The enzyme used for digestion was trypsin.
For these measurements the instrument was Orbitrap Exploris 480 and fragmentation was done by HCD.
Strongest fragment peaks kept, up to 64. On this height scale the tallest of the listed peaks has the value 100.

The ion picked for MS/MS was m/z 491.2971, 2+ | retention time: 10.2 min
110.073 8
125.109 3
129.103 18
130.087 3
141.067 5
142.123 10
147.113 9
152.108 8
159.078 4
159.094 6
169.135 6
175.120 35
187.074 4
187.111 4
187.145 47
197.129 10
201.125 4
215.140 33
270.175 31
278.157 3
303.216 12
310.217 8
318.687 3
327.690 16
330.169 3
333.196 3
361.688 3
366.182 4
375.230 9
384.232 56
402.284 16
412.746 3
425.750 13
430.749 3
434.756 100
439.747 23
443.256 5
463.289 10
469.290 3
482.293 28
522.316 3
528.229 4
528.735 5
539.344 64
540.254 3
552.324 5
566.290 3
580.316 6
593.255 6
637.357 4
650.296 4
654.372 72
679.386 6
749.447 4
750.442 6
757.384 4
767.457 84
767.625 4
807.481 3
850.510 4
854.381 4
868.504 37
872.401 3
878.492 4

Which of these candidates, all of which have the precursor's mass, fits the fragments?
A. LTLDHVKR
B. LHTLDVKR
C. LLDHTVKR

A, sequence LTLDHVKR.

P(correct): 99%
Peaks accounted for:
110.073: imm. H
175.120: y1
187.145: a2
197.129: b2-H2O
215.140: b2
270.175: y4++
303.216: y2
310.217: b3-H2O
318.687: y5-H2O++
327.690: y5++
330.169: internal-TLD
366.182: internal-LDH
375.230: y6-H2O++
384.232: y6++
402.284: y3
425.750: y7-H2O++
434.756: y7++
443.256: b4
482.293: parent-H2O++
522.316: y4-NH3
539.344: y4
580.316: b5
654.372: y5
679.386: b6
749.447: y6-H2O
767.457: y6
807.481: b7
868.504: y7